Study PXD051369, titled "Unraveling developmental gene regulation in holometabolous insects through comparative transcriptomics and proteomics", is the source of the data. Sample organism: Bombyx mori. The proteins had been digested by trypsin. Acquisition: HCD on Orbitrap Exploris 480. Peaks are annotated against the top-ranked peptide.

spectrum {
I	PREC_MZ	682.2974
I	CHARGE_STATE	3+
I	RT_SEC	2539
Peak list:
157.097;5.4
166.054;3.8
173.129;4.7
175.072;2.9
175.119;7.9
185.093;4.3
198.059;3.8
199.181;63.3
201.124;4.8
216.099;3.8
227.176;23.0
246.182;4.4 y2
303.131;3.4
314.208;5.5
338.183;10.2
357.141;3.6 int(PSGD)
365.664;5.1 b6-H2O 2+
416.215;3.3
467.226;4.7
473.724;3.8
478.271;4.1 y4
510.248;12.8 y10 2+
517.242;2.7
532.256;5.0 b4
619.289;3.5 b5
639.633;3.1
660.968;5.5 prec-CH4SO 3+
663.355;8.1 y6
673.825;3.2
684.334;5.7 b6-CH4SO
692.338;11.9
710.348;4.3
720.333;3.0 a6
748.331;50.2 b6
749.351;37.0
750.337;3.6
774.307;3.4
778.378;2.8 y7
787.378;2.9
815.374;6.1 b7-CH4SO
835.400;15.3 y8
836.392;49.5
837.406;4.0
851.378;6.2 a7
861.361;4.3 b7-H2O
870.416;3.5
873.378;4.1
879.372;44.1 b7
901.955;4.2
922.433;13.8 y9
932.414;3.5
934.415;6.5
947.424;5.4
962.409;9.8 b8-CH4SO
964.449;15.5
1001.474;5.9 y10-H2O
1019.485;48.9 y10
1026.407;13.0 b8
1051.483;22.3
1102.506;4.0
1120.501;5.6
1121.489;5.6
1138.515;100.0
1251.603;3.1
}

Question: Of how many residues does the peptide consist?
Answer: 18 residues.

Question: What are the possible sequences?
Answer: RVM[Oxidation]ESEMM[Oxidation]PSGDGQTMVK - 99%
Likely interfering peptide: LISSQSGPQEYR [z=2] - 175.119 (y1), 227.176 (b2), 314.208 (b3), 338.183 (y2), 467.226 (y3), 692.338 (y5), 836.392 (y7), 964.449 (y8), 1051.483 (y9), 1138.515 (y10), 1251.603 (y11)